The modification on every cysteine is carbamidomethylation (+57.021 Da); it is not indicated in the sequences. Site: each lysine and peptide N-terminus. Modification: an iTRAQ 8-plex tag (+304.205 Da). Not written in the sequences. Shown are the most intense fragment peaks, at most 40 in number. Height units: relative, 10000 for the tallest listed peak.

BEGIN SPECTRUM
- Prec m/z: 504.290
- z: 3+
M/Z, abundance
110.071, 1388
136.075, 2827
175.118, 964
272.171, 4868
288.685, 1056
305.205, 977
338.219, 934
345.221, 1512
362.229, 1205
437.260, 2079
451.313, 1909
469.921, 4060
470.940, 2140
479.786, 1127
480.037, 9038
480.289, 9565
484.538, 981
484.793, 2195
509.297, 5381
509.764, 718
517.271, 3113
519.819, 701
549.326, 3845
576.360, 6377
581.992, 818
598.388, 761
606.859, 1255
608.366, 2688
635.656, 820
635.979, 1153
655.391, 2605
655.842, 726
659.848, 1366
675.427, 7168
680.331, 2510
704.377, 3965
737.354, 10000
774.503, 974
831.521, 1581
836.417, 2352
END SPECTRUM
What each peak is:
m/z 175.118: y1
m/z 345.221: y3
m/z 517.271: y5
m/z 680.331: y6
m/z 737.354: y7
m/z 836.417: y8
m/z 576.360: b3
m/z 675.427: b4
m/z 774.503: b5
m/z 831.521: b6
m/z 136.075: immonium Y
Peptide: TLGVVGYGDIGR [high, 99%]
Modifications: only the fixed ones; Chemical formula: C60[13C]7H111N18[15N]O20; Bond coverage: 7 of 11; From protein: 2-hydroxyacid dehydrogenase (PHATRDRAFT_48946, B7G8Z0); Taxon: Phaeodactylum tricornutum

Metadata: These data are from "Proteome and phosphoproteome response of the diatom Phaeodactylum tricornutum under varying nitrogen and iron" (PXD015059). The material is from Phaeodactylum tricornutum. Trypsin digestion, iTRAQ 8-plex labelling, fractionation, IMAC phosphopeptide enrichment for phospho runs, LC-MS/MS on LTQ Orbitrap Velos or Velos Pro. Recorded for this sample: material: cells. Digestion enzyme: trypsin. What were the spectra measured on? LTQ Orbitrap Velos.